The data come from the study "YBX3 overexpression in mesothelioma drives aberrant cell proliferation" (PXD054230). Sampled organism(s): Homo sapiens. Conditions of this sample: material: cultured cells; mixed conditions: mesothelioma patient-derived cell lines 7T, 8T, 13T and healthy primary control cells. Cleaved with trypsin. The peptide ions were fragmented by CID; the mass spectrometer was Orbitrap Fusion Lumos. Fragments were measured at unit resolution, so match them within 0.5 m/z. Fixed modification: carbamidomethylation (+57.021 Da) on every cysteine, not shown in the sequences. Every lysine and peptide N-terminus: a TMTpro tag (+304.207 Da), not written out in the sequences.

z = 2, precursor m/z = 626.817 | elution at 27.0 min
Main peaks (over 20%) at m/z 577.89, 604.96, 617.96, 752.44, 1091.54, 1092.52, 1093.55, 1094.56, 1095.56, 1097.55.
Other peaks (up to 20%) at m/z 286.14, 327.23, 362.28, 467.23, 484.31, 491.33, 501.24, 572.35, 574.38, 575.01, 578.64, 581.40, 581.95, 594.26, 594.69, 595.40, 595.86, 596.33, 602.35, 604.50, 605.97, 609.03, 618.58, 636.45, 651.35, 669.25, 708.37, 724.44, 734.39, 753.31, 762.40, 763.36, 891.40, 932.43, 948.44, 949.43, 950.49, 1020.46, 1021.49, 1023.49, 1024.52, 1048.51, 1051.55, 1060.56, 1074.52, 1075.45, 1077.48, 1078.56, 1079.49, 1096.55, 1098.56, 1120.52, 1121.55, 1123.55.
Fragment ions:
y_4 501.24
y_5 +T 602.35
y_6 +C 762.40
y_7 +E 891.40
b_1 +G 362.28
b_2 +E 491.33
b_3 +C 651.35
b_4 +T 752.44
b_6 +PT 950.49
b_7 +Q 1078.56
y_2-NH3 286.14
y_4-NH3 484.31
b_4-H2O 734.39
b_6-H2O 932.43
b_7-H2O 1060.56
a_4 724.44
prec-H2O²⁺ 617.96
b_4 13C 753.31
y_6 13C 763.36
b_7 13C 1079.49
Call: GECTPTQR
P(correct): 99%
Lower-ranked matches: n/a
Elemental formula: C44[13C]7H86N14[15N]2O18S
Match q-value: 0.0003
Residues the ladder does not order: P5-T6